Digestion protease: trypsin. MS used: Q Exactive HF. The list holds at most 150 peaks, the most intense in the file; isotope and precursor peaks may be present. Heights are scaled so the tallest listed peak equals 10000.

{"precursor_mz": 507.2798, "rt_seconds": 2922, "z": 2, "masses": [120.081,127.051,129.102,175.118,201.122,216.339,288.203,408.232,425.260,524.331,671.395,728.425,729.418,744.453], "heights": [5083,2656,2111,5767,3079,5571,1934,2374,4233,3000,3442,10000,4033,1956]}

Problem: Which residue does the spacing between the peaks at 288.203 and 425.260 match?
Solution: It works out to 137.057, which fits histidine (H) (residue mass 137.059).

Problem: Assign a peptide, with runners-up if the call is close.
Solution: {"GDIGFVHLR": "almost certain"}

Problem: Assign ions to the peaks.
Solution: 175.12: y1 | 288.20: y2 | 425.26: y3 | 524.33: y4 | 671.40: y5 | 728.43: y6 | 408.23: y3-NH3 | 120.08: imm(F)

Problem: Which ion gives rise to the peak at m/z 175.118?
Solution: That's y1 at m/z 175.118, in other words the last residue (R), charge 1+.

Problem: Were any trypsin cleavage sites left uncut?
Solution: There are none.